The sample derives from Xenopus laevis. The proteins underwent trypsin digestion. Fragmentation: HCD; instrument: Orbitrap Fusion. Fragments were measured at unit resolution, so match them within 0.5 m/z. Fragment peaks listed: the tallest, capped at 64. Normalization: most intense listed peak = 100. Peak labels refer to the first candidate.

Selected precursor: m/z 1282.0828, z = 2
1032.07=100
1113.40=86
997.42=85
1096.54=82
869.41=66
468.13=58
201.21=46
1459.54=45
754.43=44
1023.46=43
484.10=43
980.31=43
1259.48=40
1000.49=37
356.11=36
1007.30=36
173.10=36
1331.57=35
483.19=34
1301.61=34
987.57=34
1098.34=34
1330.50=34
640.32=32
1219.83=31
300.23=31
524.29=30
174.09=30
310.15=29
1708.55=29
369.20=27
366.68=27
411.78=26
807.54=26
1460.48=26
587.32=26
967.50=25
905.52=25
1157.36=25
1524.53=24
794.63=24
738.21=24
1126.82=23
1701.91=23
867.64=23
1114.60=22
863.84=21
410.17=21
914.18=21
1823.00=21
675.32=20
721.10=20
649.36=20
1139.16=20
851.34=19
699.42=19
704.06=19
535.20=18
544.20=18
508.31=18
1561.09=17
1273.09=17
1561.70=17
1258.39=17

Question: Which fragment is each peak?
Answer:
310.15  y2 +YK
468.13  y4 +GT
640.32  y6 +GD
754.43  y7 +N
869.41  y8 +D
997.42  y9 +Q
1096.54  y10 +V
1259.48  y11 +Y
1330.50  y12 +A
1459.54  y13 +E
1032.07  y19 2+
201.21  b2 +TV
300.23  b3 +V
851.34  y8-H2O
369.20  b4-H2O
483.19  b5-H2O
173.10  a2
1273.09  parent-H2O 2+
1331.57  y12 iso1
1460.48  y13 iso1

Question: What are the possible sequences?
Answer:
1. TVVSNPSGNFTEAYVQDNGDGTYK: 0.99